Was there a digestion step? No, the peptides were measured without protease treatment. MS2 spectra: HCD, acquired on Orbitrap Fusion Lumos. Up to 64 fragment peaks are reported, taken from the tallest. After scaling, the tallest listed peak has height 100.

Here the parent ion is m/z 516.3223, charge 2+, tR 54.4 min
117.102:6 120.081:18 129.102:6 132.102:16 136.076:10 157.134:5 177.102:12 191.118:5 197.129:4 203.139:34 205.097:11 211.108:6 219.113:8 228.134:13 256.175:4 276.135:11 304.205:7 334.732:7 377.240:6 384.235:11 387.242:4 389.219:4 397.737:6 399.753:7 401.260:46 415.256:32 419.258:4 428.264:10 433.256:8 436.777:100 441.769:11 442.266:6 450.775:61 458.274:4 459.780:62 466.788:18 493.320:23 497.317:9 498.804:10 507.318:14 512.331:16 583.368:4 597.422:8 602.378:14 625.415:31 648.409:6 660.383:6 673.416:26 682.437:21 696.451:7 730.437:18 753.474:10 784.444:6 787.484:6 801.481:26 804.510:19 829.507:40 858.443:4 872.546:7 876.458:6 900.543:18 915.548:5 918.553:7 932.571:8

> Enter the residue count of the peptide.
Residues: 9.

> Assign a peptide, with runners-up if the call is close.
VQRKLGFAL [0.99]

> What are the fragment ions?
450.775 b8^2 | 829.507 b7 | 203.139 y2 | 415.256 b7^2 | 625.415 b5 | 682.437 b6 | 804.510 y7 | 466.788 y8^2 | 120.081 immonium F | 900.543 b8 | 512.331 b4 | 132.102 y1 | 507.318 parent-H2O^2 | 228.134 b2 | 177.102 internal-GF-CO | 205.097 internal-GF | 384.235 b3 | 441.769 b8-H2O^2 | 276.135 internal-GFA | 597.422 a5 | 219.113 internal-FA | 932.571 y8 | 872.546 a8 | 304.205 b5-H2O^2 | 211.108 b2-NH3 | 442.266 b8-NH3^2 | 648.409 y6 | 787.484 y7-NH3 | 191.118 internal-FA-CO | 915.548 y8-NH3 | 389.219 y4-H2O | 458.274 y8-NH3^2